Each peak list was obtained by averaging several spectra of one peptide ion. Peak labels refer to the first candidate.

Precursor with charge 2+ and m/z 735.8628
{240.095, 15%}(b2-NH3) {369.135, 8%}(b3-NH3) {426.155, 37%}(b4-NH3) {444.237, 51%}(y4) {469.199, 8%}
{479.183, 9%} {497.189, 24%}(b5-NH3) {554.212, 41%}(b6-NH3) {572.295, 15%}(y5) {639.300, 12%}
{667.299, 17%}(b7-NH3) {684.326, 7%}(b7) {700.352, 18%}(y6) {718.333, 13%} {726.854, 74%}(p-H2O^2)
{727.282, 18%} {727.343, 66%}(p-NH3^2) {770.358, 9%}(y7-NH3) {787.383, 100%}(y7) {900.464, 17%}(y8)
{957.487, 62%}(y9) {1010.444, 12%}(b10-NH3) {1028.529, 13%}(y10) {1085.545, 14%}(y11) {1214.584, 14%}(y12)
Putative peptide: QQEGAGISQQPEAK
Conf.: almost certain, 99%
Modified residues: none | Chemical formula: C60H99N19O24

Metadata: Species sampled: Zea mays. Fragmentation was done with CID.